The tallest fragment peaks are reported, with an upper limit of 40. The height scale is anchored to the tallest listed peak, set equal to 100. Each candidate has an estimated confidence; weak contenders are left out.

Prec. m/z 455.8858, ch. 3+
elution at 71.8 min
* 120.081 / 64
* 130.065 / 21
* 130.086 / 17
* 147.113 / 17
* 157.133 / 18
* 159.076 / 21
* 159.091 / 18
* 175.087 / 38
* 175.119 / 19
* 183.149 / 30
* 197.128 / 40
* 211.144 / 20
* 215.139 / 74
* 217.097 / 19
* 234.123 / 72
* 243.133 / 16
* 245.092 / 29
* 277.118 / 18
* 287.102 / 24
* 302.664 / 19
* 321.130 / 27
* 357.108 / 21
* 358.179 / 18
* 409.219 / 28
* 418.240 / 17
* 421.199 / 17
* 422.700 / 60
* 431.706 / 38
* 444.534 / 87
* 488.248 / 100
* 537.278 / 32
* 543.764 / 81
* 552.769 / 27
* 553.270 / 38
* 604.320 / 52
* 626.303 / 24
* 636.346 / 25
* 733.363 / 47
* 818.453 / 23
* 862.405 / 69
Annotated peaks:
147.11: y1
418.24: y3
604.32: y4
302.66: y4++
733.36: y5
862.41: y6
431.71: y6++
488.25: y7++
626.30: y9++
130.09: y1-NH3
358.18: y5-H2O++
422.70: y6-H2O++
245.09: b2-NH3
234.12: a2
215.14: EI-CO internal
243.13: EI internal
277.12: FE internal
120.08: immonium F
159.09: immonium W
Leading candidate: NFEIEEWRDK - 99%
Precursor mass error: -0.4 ppm | Intensity explained: 54% | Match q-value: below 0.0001 | Protein: Elongation factor 3 (CHLRE_04g222700v5, A8ISZ1) | Taxon: Chlamydomonas reinhardtii | Precursor neutral mass: 1364.636 Da

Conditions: Taxonomy: Chlamydomonas reinhardtii. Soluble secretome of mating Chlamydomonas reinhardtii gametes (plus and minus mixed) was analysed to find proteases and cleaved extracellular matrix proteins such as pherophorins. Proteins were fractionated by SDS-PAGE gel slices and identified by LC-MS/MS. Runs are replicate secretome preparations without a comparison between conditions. Sample conditions: material: soluble secretome of mating gametes; extract: SDS-PAGE gel slice, tryptic digest. Enzyme used for proteolysis: trypsin. Recorded on Orbitrap Fusion.